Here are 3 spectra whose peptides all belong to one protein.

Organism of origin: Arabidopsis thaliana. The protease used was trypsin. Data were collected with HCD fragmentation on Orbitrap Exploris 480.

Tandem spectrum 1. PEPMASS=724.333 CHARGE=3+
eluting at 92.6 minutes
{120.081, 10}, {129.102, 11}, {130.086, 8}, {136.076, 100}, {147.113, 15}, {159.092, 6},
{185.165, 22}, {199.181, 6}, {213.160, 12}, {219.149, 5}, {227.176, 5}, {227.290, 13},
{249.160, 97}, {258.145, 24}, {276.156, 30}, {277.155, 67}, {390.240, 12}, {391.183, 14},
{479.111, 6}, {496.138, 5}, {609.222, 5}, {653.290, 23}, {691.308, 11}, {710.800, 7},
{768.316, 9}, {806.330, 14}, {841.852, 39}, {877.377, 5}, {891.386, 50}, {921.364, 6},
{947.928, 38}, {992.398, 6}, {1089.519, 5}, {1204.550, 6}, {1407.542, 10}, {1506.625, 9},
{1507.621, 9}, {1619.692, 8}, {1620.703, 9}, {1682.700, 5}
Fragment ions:
y1 +K 147.113
y2 +E 276.156
y3 +D 391.183
y5 +NW 691.308
y6 +D 806.330
y7 +N[+0.9840] 921.364
y10++ +VRE 653.290
y11++ +D 710.800
y12++ +D 768.316
y13 +F 1682.700
y13++ 841.852
y14++ +V 891.386
y15++ +I 947.928
b2 +YL 277.155
b3 +I 390.240
y1-H2O 129.102
y1-NH3 130.086
y2-H2O 258.145
a2 249.160
int. IV-CO 185.165
int. LI-CO 199.181
int. IV 213.160
int. LI 227.176
Imm-F 120.081
Imm-Y 136.076
Imm-W 159.092
Plausible peptides:
1) YLIVFDDVREN[+0.9840]DNWDEK	0.98

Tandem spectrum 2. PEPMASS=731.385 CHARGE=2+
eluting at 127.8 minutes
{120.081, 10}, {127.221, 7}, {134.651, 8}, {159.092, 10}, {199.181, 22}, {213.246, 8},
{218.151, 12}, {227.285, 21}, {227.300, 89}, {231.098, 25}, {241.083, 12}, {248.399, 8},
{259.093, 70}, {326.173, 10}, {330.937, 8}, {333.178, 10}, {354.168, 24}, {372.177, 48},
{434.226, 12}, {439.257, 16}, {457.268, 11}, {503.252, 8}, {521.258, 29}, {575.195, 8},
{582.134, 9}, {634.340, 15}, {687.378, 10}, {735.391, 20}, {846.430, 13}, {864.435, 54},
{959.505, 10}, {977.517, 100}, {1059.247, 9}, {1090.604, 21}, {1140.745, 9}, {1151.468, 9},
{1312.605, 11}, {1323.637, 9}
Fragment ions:
y2 +AK 218.151
y3 +D 333.178
y4 +T 434.226
y5 +S 521.258
y6 +I 634.340
y7 +T 735.391
y8 +E 864.435
y9 +L 977.517
y10 +I 1090.604
b2 +EE 259.093
b3 +L 372.177
y5-H2O 503.252
y8-H2O 846.430
y9-H2O 959.505
b2-H2O 241.083
b3-H2O 354.168
a2 231.098
int. ILET 457.268
Plausible peptides:
1) EELILETISTDAK	0.99

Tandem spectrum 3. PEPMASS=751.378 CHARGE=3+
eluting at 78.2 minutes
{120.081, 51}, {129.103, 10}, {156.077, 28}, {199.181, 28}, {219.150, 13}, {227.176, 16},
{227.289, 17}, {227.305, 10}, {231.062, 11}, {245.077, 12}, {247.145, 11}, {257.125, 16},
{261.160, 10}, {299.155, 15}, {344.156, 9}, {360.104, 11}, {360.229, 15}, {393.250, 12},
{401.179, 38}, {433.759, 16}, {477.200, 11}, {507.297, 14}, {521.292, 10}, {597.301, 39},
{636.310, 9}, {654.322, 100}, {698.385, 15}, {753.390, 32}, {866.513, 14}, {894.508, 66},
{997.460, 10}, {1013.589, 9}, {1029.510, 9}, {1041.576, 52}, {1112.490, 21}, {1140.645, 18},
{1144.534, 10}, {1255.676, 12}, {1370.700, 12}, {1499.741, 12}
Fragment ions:
y1 +H 156.077
y2 +T 257.125
y3 +S 344.156
y4 +G 401.179
y6 +PV 597.301
y6++ 299.155
y7 +G 654.322
y8 +V 753.390
y10 +DE 997.460
y11 +D 1112.490
b2 +LL 227.176
b6 698.385
b8 +PV 894.508
b9 +F 1041.576
b9++ 521.292
b10 +V 1140.645
b11 +D 1255.676
b12 +D 1370.700
b13 +E 1499.741
y7-H2O 636.310
a2 199.181
a8 866.513
int. VF-CO 219.150
int. DD 231.062
int. DE 245.077
int. VF 247.145
int. DDE 360.104
int. FVDD 477.200
Imm-F 120.081
Plausible peptides:
1) LLAERDPVFVDDEVGPVGSTH	0.99

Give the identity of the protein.
Probable disease resistance protein At5g45490 (At5g45490, Q9FHI7).

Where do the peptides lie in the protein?
EELILETISTDAK (148-160), YLIVFDDVRENDNWDEK (204-220), LLAERDPVFVDDEVGPVGSTH (318-338).

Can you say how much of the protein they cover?
Coverage 14% (51/354 residues).